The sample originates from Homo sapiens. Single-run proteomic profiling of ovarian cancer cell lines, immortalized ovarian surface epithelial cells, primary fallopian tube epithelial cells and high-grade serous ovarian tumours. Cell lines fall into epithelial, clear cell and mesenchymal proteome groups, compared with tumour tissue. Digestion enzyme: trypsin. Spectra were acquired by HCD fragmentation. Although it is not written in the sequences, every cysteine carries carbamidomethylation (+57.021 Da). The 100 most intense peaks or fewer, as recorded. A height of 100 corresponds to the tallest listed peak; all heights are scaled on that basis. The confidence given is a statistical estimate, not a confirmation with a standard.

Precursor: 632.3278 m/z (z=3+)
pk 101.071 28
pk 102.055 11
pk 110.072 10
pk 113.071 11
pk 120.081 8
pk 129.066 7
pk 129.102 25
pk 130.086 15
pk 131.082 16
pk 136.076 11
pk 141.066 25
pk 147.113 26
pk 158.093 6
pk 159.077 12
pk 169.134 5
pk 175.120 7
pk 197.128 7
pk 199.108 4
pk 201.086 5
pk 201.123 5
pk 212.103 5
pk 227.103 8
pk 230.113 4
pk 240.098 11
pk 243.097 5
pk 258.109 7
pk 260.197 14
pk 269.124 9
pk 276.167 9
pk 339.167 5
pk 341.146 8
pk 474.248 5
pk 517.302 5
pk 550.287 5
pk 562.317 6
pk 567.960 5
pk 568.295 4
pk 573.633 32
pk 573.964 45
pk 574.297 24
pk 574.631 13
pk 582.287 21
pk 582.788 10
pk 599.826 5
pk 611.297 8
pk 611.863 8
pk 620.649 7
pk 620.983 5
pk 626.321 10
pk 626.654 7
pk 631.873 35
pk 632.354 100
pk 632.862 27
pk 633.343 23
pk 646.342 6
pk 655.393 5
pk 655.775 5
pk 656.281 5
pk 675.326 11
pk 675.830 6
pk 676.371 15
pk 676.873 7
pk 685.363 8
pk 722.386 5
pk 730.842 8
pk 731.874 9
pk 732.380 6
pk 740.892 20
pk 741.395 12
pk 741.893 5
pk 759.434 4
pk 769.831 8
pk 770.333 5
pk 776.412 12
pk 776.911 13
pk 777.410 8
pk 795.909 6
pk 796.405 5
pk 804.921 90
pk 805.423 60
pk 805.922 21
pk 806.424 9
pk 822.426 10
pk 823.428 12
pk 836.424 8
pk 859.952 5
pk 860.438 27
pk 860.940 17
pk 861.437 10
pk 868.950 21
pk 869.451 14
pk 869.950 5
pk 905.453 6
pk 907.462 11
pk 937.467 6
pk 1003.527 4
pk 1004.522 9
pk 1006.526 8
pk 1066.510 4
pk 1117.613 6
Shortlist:
1. GTQGAEEVLRAHEEQLK [0.99]
Calculated monoisotopic mass: 1893.9545 Da | Bonds covered: 10 of 16 | Source protein: Plectin (PLEC, Q15149) | Location: 1234-1250 | Taxon: Homo sapiens | Neutral mass: 1893.962 Da | Order not fixed by the main ion series: G1-T2, E7-V8, L9-H12, E14-Q15
Ions assigned: 101.071 Imm-Q, 102.055 Imm-E, 110.072 Imm-H, 129.102 y1-H2O, 130.086 y1-NH3, 131.082 a2, 141.066 b2-H2O, 147.113 y1, 159.077 b2, 240.098 internal-GAE-H2O, 258.109 internal-GAE, 260.197 y2, 269.124 b3-H2O, 517.302 y4, 562.317 y9^2, 626.321 p-H2O^3, 626.654 p-H2O^3 iso1, 646.342 y5, 676.371 y11^2, 676.873 y11^2 iso1, 740.892 y12^2, 741.395 y12^2 iso1, 741.893 y12^2 iso2, 776.412 y13^2, 776.911 y13^2 iso1, 777.410 y13^2 iso2, 804.921 y14^2, 805.423 y14^2 iso1, 805.922 y14^2 iso2, 806.424 y14^2 iso3, 836.424 y7-H2O, 859.952 y15-H2O^2, 860.438 y15-NH3^2, 860.940 y15-NH3^2 iso1, 861.437 y15-NH3^2 iso2, 868.950 y15^2, 869.451 y15^2 iso1, 869.950 y15^2 iso2